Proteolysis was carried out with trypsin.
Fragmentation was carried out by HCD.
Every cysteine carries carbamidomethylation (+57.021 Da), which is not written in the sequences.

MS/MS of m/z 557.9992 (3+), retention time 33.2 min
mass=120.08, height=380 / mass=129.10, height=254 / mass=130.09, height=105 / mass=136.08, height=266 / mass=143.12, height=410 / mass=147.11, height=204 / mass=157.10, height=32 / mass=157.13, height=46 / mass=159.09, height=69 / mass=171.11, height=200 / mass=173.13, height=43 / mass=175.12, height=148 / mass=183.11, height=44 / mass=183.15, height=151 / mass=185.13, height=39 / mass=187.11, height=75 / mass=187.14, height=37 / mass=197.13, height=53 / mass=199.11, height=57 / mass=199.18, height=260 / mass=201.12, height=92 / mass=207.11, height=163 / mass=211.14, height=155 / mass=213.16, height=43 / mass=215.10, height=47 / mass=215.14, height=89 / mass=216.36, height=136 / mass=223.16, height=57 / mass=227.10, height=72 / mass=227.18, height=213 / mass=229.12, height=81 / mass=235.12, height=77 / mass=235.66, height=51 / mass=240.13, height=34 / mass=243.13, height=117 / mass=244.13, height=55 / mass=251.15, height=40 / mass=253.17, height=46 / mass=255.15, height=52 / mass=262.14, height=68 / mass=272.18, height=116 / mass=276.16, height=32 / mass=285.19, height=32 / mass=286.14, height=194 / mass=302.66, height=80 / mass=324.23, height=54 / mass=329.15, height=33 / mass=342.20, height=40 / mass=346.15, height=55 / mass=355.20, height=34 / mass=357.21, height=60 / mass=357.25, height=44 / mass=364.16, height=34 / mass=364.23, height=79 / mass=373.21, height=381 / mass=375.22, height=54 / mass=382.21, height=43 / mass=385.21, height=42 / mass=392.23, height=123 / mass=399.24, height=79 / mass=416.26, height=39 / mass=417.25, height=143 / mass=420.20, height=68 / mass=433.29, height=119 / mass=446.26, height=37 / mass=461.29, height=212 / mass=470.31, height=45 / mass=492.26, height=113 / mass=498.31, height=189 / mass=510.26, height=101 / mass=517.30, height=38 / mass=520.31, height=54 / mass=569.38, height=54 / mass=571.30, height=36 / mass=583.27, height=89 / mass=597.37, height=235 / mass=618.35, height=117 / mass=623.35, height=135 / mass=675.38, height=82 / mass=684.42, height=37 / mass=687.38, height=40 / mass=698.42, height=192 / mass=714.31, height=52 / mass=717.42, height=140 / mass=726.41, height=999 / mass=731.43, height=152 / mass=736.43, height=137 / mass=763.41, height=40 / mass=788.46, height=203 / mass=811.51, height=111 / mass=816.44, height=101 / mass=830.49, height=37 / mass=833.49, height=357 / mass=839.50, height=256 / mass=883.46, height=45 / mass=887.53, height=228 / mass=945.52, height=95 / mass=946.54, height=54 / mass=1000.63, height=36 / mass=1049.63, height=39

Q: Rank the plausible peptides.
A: LREVVELPLLHPEK
Reliability: 0.99
Close rivals: nothing close

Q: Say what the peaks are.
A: {"b6": 726.41, "y3": 373.21, "y7": 833.49, "b7": 839.50, "y1-H2O": 129.10, "b5": 597.37, "int. PLLH": 461.29, "y1": 147.11, "a6": 698.42, "b4": 498.31, "y7++": 417.25, "y6": 736.43, "y5": 623.35, "y4-H2O": 492.26, "a7": 811.51, "y1-NH3": 130.09, "y4": 510.26, "b3": 399.24, "int. LLH": 364.23, "y3++": 187.11, "int. HPE-H2O": 346.15, "a5": 569.38, "int. LPL": 324.23, "b2-NH3": 253.17, "a4": 470.31, "b3-NH3": 382.21, "int. VEL": 342.20, "int. PLLHPE": 687.38, "b9": 1049.63, "y3-H2O": 355.20, "int. HPE": 364.16, "y2": 276.16}
Looks chimeric with: GIDVITAAIDK, charge 2, m/z 558.32; its peaks: b2 171.11, y2 262.14, b3 286.14, y3 375.22, b4 385.21, y4 446.26, y5 517.30, y6 618.35, y7 731.43, y8 830.49, y9 945.52